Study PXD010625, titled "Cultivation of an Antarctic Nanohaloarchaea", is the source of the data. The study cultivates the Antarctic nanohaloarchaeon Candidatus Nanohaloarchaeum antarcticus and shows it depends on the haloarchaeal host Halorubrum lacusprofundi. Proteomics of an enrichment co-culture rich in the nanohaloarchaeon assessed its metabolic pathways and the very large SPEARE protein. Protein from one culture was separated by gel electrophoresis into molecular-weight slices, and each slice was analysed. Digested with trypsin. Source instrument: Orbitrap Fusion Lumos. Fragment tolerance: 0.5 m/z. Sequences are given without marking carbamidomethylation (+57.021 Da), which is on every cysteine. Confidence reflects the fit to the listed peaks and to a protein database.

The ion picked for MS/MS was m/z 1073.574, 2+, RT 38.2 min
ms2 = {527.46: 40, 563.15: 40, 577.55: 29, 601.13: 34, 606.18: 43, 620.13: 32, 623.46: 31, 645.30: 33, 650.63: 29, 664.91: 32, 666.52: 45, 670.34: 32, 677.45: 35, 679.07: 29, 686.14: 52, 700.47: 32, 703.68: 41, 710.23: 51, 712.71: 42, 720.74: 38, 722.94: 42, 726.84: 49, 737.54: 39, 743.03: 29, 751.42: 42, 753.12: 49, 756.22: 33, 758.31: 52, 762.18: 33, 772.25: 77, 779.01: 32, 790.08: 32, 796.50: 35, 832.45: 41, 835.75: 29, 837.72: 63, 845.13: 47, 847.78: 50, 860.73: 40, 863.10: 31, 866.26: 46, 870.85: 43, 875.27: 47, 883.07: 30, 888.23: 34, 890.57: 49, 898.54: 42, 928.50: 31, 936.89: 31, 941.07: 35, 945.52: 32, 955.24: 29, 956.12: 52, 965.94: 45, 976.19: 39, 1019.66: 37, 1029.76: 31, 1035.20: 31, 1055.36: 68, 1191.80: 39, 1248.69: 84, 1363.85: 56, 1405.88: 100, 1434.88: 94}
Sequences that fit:
  LVTAAAALADGTTVLTGDESLR with an M+1 precursor, tentative
Neutral mass: 2145.133 Da (M+1 peak)
Fragment matches: 527.46 -> b6 | 890.57 -> y8 | 1191.80 -> y11 | 1248.69 -> y12 | 1363.85 -> y13 | 1434.88 -> y14